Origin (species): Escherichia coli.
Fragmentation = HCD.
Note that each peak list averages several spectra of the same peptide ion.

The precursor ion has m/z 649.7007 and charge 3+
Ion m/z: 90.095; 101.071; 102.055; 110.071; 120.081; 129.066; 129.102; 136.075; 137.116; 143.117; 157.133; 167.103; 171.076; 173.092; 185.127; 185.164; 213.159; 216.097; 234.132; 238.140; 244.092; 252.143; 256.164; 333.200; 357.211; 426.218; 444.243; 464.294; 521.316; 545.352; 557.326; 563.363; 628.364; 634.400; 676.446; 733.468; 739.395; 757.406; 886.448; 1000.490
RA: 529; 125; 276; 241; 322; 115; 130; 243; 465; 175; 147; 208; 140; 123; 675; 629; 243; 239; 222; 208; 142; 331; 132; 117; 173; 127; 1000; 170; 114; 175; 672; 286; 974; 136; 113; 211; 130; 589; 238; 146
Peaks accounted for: y_1 = 185.13, y_2 = 256.16, y_3 = 357.21, y_4 = 444.24, y_5 = 557.33, y_6 = 628.36, y_7 = 757.41, y_8 = 886.45, y_9 = 1000.49, b_2 = 213.16, b_4 = 464.29, b_5 = 563.36, b_6 = 676.45, b_7 = 733.47, y_7-H2O = 739.40, b_5-H2O = 545.35, a_2 = 185.16, internal TA = 173.09, internal TN = 216.10, internal NE = 244.09, internal DK(+8) = 252.14, imm(E) = 102.06
Leading candidate: LVDK(+8)VIGITNEEAISTAR(+10) (secure, 99%)
Molecular formula: C71[13C]12H145N17[15N]6O29; Monoisotopic mass: 1946.0803 Da